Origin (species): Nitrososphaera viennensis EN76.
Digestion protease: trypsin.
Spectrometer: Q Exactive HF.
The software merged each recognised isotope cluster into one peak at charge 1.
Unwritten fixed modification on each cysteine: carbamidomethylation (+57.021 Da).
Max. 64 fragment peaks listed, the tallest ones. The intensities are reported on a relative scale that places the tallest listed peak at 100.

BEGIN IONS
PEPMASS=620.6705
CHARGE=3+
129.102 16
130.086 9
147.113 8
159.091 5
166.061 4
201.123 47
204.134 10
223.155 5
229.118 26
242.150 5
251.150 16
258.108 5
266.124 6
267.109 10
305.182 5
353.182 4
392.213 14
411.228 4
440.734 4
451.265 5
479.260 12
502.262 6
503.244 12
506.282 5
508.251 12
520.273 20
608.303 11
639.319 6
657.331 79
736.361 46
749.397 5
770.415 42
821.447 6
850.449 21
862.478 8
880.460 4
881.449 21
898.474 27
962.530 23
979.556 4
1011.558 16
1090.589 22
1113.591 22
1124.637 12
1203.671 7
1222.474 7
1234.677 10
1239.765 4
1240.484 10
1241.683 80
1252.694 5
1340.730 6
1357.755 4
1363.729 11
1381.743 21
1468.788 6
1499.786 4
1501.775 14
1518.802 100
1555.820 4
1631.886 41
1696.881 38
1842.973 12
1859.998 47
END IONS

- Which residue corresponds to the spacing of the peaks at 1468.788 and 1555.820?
  The separation is 87.032, consistent with serine (S) at residue mass 87.032.

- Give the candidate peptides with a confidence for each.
  * DILHEQLLQIHQSTGK - 99%

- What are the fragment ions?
  147.113 -> y1, 204.134 -> y2, 305.182 -> y3, 392.213 -> y4, 520.273 -> y5, 657.331 -> y6, 770.415 -> y7, 898.474 -> y8, 1011.558 -> y9, 506.282 -> y9^2+, 1124.637 -> y10, 1252.694 -> y11, 1381.743 -> y12, 1518.802 -> y13, 1631.886 -> y14, 229.118 -> b2, 479.260 -> b4, 608.303 -> b5, 736.361 -> b6, 962.530 -> b8, 1090.589 -> b9, 1203.671 -> b10, 1340.730 -> b11, 1468.788 -> b12, 1555.820 -> b13, 129.102 -> y1-H2O, 130.086 -> y1-NH3, 502.262 -> y5-H2O, 503.244 -> y5-NH3, 639.319 -> y6-H2O, 880.460 -> y8-H2O, 881.449 -> y8-NH3, 440.734 -> y8-H2O^2+, 1363.729 -> y12-H2O, 1501.775 -> y13-NH3, 201.123 -> a2, 451.265 -> a4, 1859.998 -> precursor, 223.155 -> int(LH-CO), 242.150 -> int(QL), 251.150 -> int(LH), 258.108 -> int(EQ), 266.124 -> int(HQ), 267.109 -> int(HE), 508.251 -> int(LHEQ)

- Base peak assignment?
  The peak at m/z 1518.802 is the ion y13, which here means the last 13 residues (HEQLLQIHQSTGK), charge 1+.

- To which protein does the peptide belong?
  ABC uptake transporter, ATP-binding protein (NVIE_024160, A0A060HT69), residues 196 to 211.